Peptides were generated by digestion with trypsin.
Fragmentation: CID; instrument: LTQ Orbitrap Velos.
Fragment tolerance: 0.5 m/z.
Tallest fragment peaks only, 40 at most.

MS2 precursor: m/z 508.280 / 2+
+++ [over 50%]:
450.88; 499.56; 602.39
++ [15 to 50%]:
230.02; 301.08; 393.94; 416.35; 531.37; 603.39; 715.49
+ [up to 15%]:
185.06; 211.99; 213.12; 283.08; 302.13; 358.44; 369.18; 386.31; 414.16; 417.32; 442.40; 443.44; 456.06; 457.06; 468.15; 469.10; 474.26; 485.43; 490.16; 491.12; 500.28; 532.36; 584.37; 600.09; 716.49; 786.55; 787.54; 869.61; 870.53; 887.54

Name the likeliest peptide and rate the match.
DNAIADLRK
Certainty: 0.99
Alternative assignments: none found

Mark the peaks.
230.02 -> b2, 283.08 -> b3-H2O, 301.08 -> b3, 358.44 -> y6(2+), 386.31 -> a4, 393.94 -> y7(2+), 414.16 -> b4, 416.35 -> y3, 417.32 -> y3 M+1, 450.88 -> y8(2+), 468.15 -> b5-NH3, 499.56 -> prec-H2O(2+), 531.37 -> y4, 532.36 -> y4 M+1, 584.37 -> y5-H2O, 602.39 -> y5, 603.39 -> y5 M+1, 715.49 -> y6, 716.49 -> y6 M+1, 786.55 -> y7, 787.54 -> y7 M+1, 869.61 -> b8, 870.53 -> b8 M+1